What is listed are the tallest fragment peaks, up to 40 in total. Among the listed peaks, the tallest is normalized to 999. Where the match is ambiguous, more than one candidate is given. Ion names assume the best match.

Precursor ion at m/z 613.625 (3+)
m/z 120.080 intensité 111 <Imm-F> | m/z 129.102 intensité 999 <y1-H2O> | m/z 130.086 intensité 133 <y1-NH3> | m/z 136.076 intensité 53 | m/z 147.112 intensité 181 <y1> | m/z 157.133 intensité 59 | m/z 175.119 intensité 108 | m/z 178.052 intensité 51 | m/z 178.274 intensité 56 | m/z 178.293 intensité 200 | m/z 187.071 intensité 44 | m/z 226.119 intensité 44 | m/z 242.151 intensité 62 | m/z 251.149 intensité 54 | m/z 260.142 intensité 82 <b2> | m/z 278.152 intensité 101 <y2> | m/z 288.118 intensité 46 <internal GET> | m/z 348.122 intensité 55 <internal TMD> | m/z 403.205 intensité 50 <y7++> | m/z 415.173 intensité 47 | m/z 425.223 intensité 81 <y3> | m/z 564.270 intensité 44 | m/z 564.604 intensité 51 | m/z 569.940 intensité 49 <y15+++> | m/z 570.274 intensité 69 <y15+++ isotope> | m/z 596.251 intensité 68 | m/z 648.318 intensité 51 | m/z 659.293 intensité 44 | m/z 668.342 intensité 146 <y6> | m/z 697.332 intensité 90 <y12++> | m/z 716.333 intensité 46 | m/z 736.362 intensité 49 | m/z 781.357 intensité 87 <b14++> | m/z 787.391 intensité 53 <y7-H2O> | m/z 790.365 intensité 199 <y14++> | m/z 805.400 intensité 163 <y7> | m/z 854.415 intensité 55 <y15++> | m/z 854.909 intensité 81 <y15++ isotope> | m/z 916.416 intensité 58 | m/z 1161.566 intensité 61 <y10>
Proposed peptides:
  MKGETMDLQHGSVFMK	99%
Theoretical neutral mass: 1837.8525 Da
Bond coverage: 9 of 15
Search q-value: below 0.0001
Measured neutral mass: 1837.853 Da
Order taken from the database: G3-E4, T5-M6, D7-Q9, G11-V13

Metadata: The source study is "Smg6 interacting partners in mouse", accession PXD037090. Organism: Mus musculus. The sample: material: chromatoid body from testis; genotype: control (Smg6 floxed, Ngn3-Cre negative); extract: DDX4 immunoprecipitation (chromatoid body isolation). Protein digestion was performed with trypsin. Fragmentation was carried out by HCD, with LTQ Orbitrap Elite as the instrument.